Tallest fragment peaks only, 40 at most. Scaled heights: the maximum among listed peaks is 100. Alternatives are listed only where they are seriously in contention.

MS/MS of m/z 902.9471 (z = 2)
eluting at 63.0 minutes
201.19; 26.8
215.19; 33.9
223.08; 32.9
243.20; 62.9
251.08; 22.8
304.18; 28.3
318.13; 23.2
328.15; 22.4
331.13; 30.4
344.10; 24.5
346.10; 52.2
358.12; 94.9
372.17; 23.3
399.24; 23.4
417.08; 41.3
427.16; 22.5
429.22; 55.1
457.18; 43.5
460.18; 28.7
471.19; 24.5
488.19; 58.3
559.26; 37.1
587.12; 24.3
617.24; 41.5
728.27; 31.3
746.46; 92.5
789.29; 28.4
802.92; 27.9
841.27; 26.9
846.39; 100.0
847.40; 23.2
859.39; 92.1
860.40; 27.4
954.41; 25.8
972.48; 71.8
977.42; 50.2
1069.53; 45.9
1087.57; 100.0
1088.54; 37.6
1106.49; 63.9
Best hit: LEDVLEEMGMVVEGVR 0.99
PTMs: none | Share of listed intensity explained: 38% | Bonds covered: 10 of 15 | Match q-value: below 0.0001 | Protein match: Glycerol-3-phosphate dehydrogenase [NAD(P)+] (gpsA, P46919) | Taxon: Bacillus subtilis | Precursor neutral mass: 1803.880 Da | Residues the ladder does not order: L1-E2, L5-E6, M10-V11, G14-R16
Peaks accounted for:
215.19 a2+
243.20 b2+
331.13 y3+
358.12 b3+
429.22 a4+
457.18 b4+
460.18 y4+
559.26 y5+
789.29 y7+
846.39 y8+
847.40 y8+ 13C
977.42 y9+
1106.49 y10+

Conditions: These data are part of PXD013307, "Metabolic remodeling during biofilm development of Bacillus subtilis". The origin of the sample is Bacillus subtilis subsp. subtilis NCIB 3610 = ATCC 6051 = DSM 10. Conditions of this sample: strain: NCIB 3610; material: pellicle biofilm cells; time: 32 h. Peptides were generated by digestion with trypsin. These are HCD spectra. Fragment masses are of low resolution, good to about 0.5 m/z.